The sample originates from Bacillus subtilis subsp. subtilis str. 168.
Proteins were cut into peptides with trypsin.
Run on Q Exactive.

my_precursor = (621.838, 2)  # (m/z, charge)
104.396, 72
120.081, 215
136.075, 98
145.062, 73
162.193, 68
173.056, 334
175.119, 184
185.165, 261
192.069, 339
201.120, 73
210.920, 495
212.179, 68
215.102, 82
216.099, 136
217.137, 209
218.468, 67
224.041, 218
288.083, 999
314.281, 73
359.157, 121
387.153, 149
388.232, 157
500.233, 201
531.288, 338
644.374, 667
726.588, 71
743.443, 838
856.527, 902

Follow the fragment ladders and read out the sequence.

For the precursor at m/z 621.838 in charge state 2+, the neutral mass is 1241.661 Da.

y series (read from the C-terminus; start 19.018, water plus a proton):
y1 175.119: +156.101 = R
y3 388.232: +213.113 = possibly G + R, or N + V (order not shown)
y4 531.288: +143.056 = E(+14.02)
y5 644.374: +113.086 = L/I
y6 743.443: +99.069 = V
y7 856.527: +113.084 = L/I
Beyond the last y ion, up to the whole peptide (MH+): 386.14 = residues not identified by this step

b series, reading in from the N-terminus, initial value a proton (1.007):
b2 173.056: +172.049 = possibly D + G (order not shown)
b3 288.083: +115.027 = D
b4 387.153: +99.070 = V
b5 500.233: +113.080 = L/I

Putting the steps together: [172.049 Da]DVLVLE(me)[213.113 Da]R. This is not a full sequence. L = Leu or Ile.

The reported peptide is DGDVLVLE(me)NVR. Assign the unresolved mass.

172.049 = DG (calculated 172.048)
213.113 = NV (calculated 213.111)
Total: 1241.662 Da calculated, 1241.661 Da from the precursor.

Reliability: 90%
Peak annotations: 145.062 [a2] | 173.056 [b2] | 175.119 [y1] | 215.102 [int DV] | 288.083 [b3] | 359.157 [a4] | 387.153 [b4] | 388.232 [y3] | 500.233 [b5] | 531.288 [y4] | 644.374 [y5] | 743.443 [y6] | 856.527 [y7]